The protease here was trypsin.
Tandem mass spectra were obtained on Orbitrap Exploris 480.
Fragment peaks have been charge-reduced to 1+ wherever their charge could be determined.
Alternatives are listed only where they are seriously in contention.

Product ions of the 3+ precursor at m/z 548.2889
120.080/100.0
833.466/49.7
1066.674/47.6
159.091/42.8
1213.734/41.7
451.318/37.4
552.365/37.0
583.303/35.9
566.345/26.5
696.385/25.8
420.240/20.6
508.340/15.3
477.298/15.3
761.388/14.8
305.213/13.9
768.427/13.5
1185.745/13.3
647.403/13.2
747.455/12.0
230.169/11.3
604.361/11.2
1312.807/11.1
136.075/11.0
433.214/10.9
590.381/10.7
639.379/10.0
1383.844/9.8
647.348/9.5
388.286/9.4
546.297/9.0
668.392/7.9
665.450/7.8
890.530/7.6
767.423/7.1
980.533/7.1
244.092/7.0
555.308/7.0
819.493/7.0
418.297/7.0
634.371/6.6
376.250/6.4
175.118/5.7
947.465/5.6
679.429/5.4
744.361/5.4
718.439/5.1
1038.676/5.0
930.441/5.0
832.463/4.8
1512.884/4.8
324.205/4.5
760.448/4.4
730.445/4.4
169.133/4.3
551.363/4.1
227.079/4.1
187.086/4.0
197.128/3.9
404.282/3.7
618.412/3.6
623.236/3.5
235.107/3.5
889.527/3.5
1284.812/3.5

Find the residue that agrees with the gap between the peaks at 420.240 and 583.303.
The residue mass of tyrosine (Y) is 163.063, which matches the gap of 163.063.

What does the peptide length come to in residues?
It has 11 residues.

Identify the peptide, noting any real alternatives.
#1 (tmtpro)-DYIWNTLNSGR (0.99)

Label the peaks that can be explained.
| m/z | ion |
|---|---|
| 136.075 | immonium Y |
| 159.091 | immonium W |
| 175.118 | y1 |
| 305.213 | cleaved tag |
| 420.240 | b1 |
| 433.214 | y4 |
| 546.297 | y5 |
| 555.308 | a2 |
| 583.303 | b2 |
| 647.348 | y6 |
| 668.392 | a3 |
| 696.385 | b3 |
| 744.361 | y7-NH3 |
| 761.388 | y7 |
| 930.441 | y8-NH3 |
| 947.465 | y8 |

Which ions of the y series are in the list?
y1, y4, y5, y6, y7 and y8.

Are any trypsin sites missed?
None.